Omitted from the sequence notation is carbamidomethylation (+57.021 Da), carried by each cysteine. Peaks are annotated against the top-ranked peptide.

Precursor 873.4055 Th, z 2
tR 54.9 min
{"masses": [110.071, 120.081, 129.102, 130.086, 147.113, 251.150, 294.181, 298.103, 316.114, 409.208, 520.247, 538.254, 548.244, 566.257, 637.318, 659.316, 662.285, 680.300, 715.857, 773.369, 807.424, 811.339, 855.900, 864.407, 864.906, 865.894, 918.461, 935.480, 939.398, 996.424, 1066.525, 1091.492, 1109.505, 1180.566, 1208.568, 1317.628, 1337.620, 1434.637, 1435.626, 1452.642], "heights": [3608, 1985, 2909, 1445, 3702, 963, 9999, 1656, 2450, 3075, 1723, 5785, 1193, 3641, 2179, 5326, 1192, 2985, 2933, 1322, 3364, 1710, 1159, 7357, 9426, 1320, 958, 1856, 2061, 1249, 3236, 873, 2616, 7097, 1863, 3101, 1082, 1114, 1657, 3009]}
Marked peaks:
110.071 immonium H
120.081 immonium F
129.102 y1-18
130.086 y1-17
147.113 y1
251.150 int. LH
294.181 y2
298.103 b3-18
316.114 b3
409.208 y3
538.254 y4
548.244 b5-18
566.257 b5
637.318 y5
659.316 y11^2+
662.285 b6-18
680.300 b6
715.857 y12^2+
773.369 y13^2+
807.424 y7
811.339 b7
864.407 precursor-18^2+
864.906 precursor-17^2+
918.461 y8-17
935.480 y8
939.398 b8
996.424 b9
1066.525 y9
1091.492 b10-18
1109.505 b10
1180.566 y10
1208.568 b11
1317.628 y11
1337.620 b12
1434.637 b13-18
1435.626 b13-17
1452.642 b13
Best match: EADLHNMQGLVEDFK, high, 90%
Mods: none | Formula: C75H116N20O26S | Error: -7.2 ppm | Share of listed intensity explained: 96% | Bond coverage: 13 of 14 | Termini: one end was not made by the enzyme | Residues the ladder does not order: E1-A2

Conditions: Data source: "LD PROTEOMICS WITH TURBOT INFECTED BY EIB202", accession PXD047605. The sample analysed here came from Scophthalmus maximus. Conditions of this sample: material: liver lipid droplets; time: 48 hours post-injection; treatment: PBS injection (control). Digestion protease: trypsin. Instrument: Q Exactive HF; fragmentation: HCD.